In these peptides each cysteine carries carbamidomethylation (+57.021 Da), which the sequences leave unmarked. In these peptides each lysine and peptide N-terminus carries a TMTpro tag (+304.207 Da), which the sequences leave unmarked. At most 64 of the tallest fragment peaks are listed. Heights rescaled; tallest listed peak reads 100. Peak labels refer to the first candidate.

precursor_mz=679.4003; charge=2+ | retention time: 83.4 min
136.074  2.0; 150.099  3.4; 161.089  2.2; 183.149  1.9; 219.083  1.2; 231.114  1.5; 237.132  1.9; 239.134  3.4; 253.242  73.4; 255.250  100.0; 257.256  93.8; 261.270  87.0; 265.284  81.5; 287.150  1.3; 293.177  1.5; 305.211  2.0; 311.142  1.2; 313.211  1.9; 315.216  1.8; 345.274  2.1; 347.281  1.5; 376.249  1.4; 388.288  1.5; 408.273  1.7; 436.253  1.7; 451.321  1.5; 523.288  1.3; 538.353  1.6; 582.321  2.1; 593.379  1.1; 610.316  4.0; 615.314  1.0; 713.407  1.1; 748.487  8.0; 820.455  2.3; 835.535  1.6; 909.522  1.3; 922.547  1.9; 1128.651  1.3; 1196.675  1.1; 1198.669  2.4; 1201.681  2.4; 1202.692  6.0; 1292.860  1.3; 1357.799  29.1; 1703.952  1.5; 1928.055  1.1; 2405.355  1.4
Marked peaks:
mz,ion
436.253,b1+
451.321,y1+
523.288,b2+
538.353,y2+
582.321,a3+
610.316,b3+
748.487,y4+
820.455,b5+
835.535,y5+
922.547,y6+
1357.799,prec+
First choice: MSSPLSK
Confidence: 90%
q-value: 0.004
Observed mass: 1356.786 Da
Order not fixed by the main ion series: P4-L5

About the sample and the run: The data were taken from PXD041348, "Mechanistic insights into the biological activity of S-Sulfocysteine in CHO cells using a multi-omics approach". Sample organism: Cricetulus griseus. Experimental condition: run type: fraction series; strain: CHO-K1 GS; material: cells; extract: tryptic peptides, high pH reversed-phase fraction; fraction: fraction 4. Digestion was done with trypsin. Measured on timsTOF Pro.